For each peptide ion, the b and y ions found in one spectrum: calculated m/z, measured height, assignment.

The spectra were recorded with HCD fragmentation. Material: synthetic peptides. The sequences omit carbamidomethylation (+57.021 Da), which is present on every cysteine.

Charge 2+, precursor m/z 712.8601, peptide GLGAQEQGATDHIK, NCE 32
147.113 26 y1
171.113 25 b2
228.134 60 b3
260.197 15 y2
299.171 24 b4
397.256 37 y3
427.230 11 b5
435.227 1 y8^2
512.283 16 y4
556.273 8 b6
563.778 9 y10^2
583.265 4 b12^2
599.297 9 y11^2
613.330 26 y5
627.807 27 y12^2
639.807 2 b13^2
684.367 24 y6
741.389 100 y7
869.448 37 y8
998.490 78 y9
1028.464 3 b11
1126.549 27 y10
1165.523 7 b12
1197.586 7 y11
1254.607 23 y12

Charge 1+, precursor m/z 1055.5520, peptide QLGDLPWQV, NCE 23
246.145 4 y2
414.198 2 b4
527.282 8 b5
529.277 100 y4
624.335 3 b6
642.361 8 y5
810.414 8 b7
814.409 5 y7
938.473 14 b8

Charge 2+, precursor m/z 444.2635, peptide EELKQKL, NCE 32
132.102 61 y1
258.679 6 y4^2
259.092 75 b2
260.197 74 y2
315.221 35 y5^2
372.177 8 b3
378.716 63 b6^2
379.742 7 y6^2
388.255 40 y3
500.271 5 b4
516.350 100 y4
628.330 31 b5
629.434 70 y5
756.425 52 b6
758.477 16 y6

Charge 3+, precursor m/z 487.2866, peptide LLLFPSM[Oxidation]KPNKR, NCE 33
175.119 23 y1
209.132 5 y3^2
227.175 35 b2
303.214 25 y2
340.259 6 b3
395.224 4 y6^2
417.257 2 y3
438.740 9 y7^2
487.266 100 y8^2
514.310 16 y4
560.800 31 y9^2
617.342 89 y10^2
642.405 6 y5
673.884 11 y11^2
789.440 2 y6
876.472 5 y7
973.525 41 y8

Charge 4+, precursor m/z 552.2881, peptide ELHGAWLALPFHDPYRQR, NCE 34
175.119 5 y1
243.134 2 b2
303.178 2 y2
324.498 2 y7^3
360.201 30 y5^2
380.193 3 b3
404.211 2 b7^2
405.872 11 y9^3
417.714 2 y6^2
437.214 2 b4
439.730 2 b8^2
443.567 1 y10^3
486.244 9 y7^2
508.251 7 b5
559.778 12 y8^2
608.305 100 y9^2
655.339 2 y16^3
664.847 12 y10^2
694.331 10 b6
700.365 15 y11^2
719.395 18 y5
756.907 2 y12^2
807.415 13 b7
878.452 21 b8
991.536 2 b9

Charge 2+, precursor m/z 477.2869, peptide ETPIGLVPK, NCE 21
231.098 9 b2
244.166 13 y2
343.234 11 y3
362.242 100 y7^2
412.766 2 y8^2
513.340 18 y5
626.424 3 y6
723.476 27 y7

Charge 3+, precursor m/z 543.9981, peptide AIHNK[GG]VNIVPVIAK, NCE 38
147.113 20 y1
185.128 14 b2
218.150 26 y2
264.181 8 y5^2
322.187 22 b3
331.234 37 y3
430.302 7 y4
436.230 13 b4
446.243 5 b7^2
502.785 2 b8^2
527.355 100 y5
626.424 23 y6
678.368 14 b5
739.508 6 y7
777.437 19 b6
853.551 9 y8
891.480 16 b7
1004.564 8 b8

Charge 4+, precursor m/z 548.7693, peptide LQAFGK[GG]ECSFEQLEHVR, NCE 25
175.119 3 y1
206.127 1 y3^2
242.150 37 b2
274.187 2 y2
313.187 8 b3
380.211 1 b6^2
391.219 2 y6^2
411.246 6 y3
435.540 3 y10^3
444.732 2 b7^2
455.741 2 y7^2
460.255 2 b4
517.277 1 b5
529.275 6 y8^2
540.289 11 y4
559.267 5 y12^3
572.791 14 y9^2
578.274 18 y13^3
627.297 29 y14^3
640.297 1 b15^3
650.976 100 y15^3
652.806 20 y10^2
693.662 9 y16^3
717.328 17 y11^2
781.432 4 y6
838.396 3 y12^2
866.907 21 y13^2
888.457 1 b7
910.474 2 y7
940.441 2 y14^2

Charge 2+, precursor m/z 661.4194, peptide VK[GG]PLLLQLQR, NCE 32
175.119 1 y1
342.214 7 b2
490.816 5 y8^2
544.320 2 y4
611.885 6 y9^2
657.404 5 y5
770.488 6 y6
883.572 3 y7
980.625 100 y8

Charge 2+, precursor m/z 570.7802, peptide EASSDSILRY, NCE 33
182.081 10 y1
201.087 22 b2
288.119 3 b3
338.182 33 y2
451.266 56 y3
564.350 35 y4
651.382 100 y5
766.409 73 y6
853.441 54 y7
940.473 90 y8
959.479 2 b9
1011.511 8 y9